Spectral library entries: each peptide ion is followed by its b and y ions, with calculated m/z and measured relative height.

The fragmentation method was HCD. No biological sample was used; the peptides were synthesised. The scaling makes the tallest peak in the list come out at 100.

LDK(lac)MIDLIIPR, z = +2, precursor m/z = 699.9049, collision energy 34
175.1190	34	y1
229.1183	20	b2
272.1717	66	y2
385.2558	38	y3
429.2344	93	b3
498.3398	26	y4
560.2748	18	b4
611.4239	64	y5
673.3589	5	b5
726.4509	94	y6
788.3859	7	b6
839.5349	97	y7
901.4699	5	b7
970.5754	100	y8
1170.6915	19	y9
1285.7184	9	y10

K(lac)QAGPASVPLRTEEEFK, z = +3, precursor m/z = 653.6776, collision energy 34
147.1128	42	y1
294.1812	54	y2
329.1819	73	b2
400.2191	26	b3
423.2238	6	y3
457.2405	7	b4
552.2664	9	y4
574.8010	12	y9(2+)
624.3351	4	y10(2+)
667.8512	12	y11(2+)
703.3698	6	y12(2+)
751.8961	38	y13(2+)
768.9045	13	b14(2+)
780.4069	50	y14(2+)
811.4308	5	b8
815.9254	86	y15(2+)
833.4258	5	b15(2+)
879.9547	8	y16(2+)
1148.5946	100	y9
1247.6631	17	y10
1334.6951	24	y11
1405.7322	11	y12
1407.7590	4	b13

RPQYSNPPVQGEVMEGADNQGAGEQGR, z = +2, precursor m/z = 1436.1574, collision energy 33
175.1190	9	y1
254.1611	8	b2
360.1990	23	y3
674.3217	11	y7
746.3580	34	b6
916.4232	100	y9
1063.4821	21	y21(2+)
1159.5087	19	y12
1167.5906	8	b10
1712.8060	18	b15
1955.8916	42	b18

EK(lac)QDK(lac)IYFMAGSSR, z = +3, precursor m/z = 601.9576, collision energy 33
136.0730	100	imm Y
175.1190	29	y1
262.1510	3	y2
330.1660	7	b2
349.1830	4	y3
387.1874	9	b5(2+)
406.2045	43	y4
443.7295	3	b6(2+)
458.2245	5	b3
477.2416	75	y5
573.2515	8	b4
608.2820	59	y6
755.3505	69	y7
773.3676	29	b5
886.4517	25	b6
918.4138	35	y8
1049.5150	4	b7

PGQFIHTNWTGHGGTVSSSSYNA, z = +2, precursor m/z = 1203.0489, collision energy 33
204.0979	40	y2
283.1401	100	b3
430.2085	90	b4
680.3515	51	b6

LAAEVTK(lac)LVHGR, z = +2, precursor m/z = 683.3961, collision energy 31
175.1190	36	y1
185.1284	85	b2
232.1404	100	y2
256.1656	33	b3
369.1993	50	y3
385.2082	52	b4
391.2376	8	y6(2+)
441.7614	9	y7(2+)
468.2677	50	y4
484.2766	10	b5
491.2956	13	y8(2+)
499.3000	4	b9(2+)
555.8170	8	y9(2+)
581.3518	34	y5
585.3243	8	b6
591.3355	32	y10(2+)
626.8541	12	y11(2+)
781.4679	31	y6
882.5156	87	y7
898.5244	4	b8
981.5840	83	y8
997.5928	3	b9
1110.6266	37	y9
1134.6517	3	b10
1181.6637	31	y10
1191.6732	1	b11
1252.7008	10	y11

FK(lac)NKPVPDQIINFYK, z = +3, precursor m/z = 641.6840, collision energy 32
147.1128	50	y1
310.1761	24	y2
344.1949	39	b5(2+)
348.1918	50	b2
393.7291	15	b6(2+)
399.2314	2	y6(2+)
457.2445	15	y3
462.2347	19	b3
463.2607	1	y7(2+)
563.7982	3	b9(2+)
569.3006	44	y9(2+)
571.2875	24	y4
620.3402	8	b10(2+)
667.3611	21	y11(2+)
676.8823	2	b11(2+)
684.3715	43	y5
687.3824	3	b5
786.4509	44	b6
788.4301	34	y13(2+)
797.4556	34	y6
807.4379	100	b13(2+)
888.4882	25	y14(2+)
888.9696	2	b14(2+)
925.5142	28	y7
998.5306	6	b8
1040.5411	10	y8
1126.5891	11	b9
1137.5939	26	y9
1236.6624	3	y10
1239.6732	2	b10
1333.7151	7	y11
1466.8002	1	b12

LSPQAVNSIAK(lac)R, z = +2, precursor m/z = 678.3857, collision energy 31
175.1190	31	y1
201.1234	7	b2
375.2350	6	y2
426.2347	2	b4
430.2534	1	y7(2+)
446.2722	17	y3
497.2718	5	b5
529.8013	1	y9(2+)
559.3562	11	y4
578.3276	100	y10(2+)
596.3402	4	b6
621.8437	5	y11(2+)
646.3882	17	y5
710.3832	2	b7
760.4312	49	y6
859.4996	30	y7
930.5367	66	y8
1058.5953	11	y9
1155.6481	10	y10
1242.6801	1	y11

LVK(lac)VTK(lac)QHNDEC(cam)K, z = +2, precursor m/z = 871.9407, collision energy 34
147.1128	12	y1
213.1598	15	b2
413.2758	100	b3
436.1860	1	y3
465.6903	4	y7(2+)
512.3442	8	b4
613.3920	2	b5
813.5081	3	b6
1078.6255	3	b8
1192.6685	3	b9
1307.6954	9	b10
1436.7380	5	b11

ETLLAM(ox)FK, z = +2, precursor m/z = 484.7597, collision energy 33
147.1128	12	y1
231.0975	12	b2
294.1812	38	y2
313.1725	2	y5(2+)
344.1816	2	b3
369.7146	1	y6(2+)
441.2166	29	y3
512.2537	100	y4
625.3378	66	y5
738.4219	23	y6
839.4695	2	y7

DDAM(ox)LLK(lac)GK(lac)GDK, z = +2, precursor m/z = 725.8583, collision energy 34
147.1128	18	y1
231.0612	29	b2
262.1397	5	y2
302.0983	62	b3
319.1612	35	y3
445.2531	3	y7(2+)
449.1337	49	b4
519.2773	15	y4
562.2177	20	b5
576.2988	96	y5
675.3018	3	b6
776.4149	100	y6
889.4989	73	y7
1002.5830	65	y8
1149.6184	8	y9
1220.6555	2	y10

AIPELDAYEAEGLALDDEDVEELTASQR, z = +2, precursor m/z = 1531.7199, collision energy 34
175.1190	50	y1
185.1284	9	b2
303.1775	23	y2
390.2096	70	y3
411.2238	31	b4
461.2467	84	y4
524.3079	17	b5
562.2944	100	y5
675.3784	68	y6
710.3719	21	b7
804.4210	55	y7
873.4352	16	b8
933.4636	71	y8
1002.4778	19	b9
1032.5320	72	y9
1147.5590	50	y10
1259.5790	33	b12
1276.6016	71	y11
1391.6285	65	y12
1506.6554	79	y13
1619.7395	100	y14
1690.7766	99	y15
1803.8607	19	y16
1860.8822	59	y17
1989.9247	18	y18

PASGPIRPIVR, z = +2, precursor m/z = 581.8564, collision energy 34
169.0972	41	b2
175.1190	100	y1
256.1292	13	b3
274.1874	3	y2
313.1506	8	b4
425.7847	4	y7(2+)
445.2664	5	b9(2+)
454.2954	7	y8(2+)
484.3242	31	y4
494.8005	3	b10(2+)
497.8115	9	y9(2+)
533.3300	9	y10(2+)
679.3886	12	b7
889.5254	11	b9
988.5938	48	b10
994.6156	6	y9
1065.6527	4	y10

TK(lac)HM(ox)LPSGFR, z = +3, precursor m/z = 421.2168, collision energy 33
175.1190	40	y1
220.1186	10	b3(2+)
282.1505	17	y5(2+)
293.6363	15	b4(2+)
302.1711	8	b2
322.1874	6	y2
379.2088	21	y3
439.2299	68	b3
466.2408	52	y4
470.7315	4	b8(2+)
563.2936	100	y5
586.2654	22	b4
676.3777	7	y6